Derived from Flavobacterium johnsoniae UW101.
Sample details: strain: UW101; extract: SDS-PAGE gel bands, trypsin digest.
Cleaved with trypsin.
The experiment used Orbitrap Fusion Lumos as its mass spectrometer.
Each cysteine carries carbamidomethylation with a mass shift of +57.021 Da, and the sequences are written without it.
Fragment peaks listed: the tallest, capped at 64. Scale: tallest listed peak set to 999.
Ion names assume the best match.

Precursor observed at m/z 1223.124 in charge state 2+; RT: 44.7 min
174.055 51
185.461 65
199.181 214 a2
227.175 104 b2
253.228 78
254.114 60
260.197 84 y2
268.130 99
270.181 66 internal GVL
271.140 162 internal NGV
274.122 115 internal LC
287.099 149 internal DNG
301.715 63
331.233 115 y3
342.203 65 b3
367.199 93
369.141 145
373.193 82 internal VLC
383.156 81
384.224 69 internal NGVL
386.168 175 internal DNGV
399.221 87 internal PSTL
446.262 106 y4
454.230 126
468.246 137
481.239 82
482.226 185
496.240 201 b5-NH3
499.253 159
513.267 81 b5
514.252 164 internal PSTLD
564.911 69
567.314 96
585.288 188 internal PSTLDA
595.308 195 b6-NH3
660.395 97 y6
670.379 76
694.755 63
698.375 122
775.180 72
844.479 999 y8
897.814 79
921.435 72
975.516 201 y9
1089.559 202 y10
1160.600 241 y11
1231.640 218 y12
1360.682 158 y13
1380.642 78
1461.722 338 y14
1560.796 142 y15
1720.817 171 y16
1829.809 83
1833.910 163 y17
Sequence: LIDNGVLCVTEAANMPSTLDAIK, high, 99%
Chemical formula: C104H177N27O36S2
Calculated mass: 2444.2291 Da
Intensity explained: 71%
Bonds covered: 17 of 22
From protein: Glutamate dehydrogenase (Fjoh_0708, A5FM33)
Observed mass: 2444.233 Da
Order not fixed by the main ion series: N4-G5, P16-S17, T18-L19, I22-K23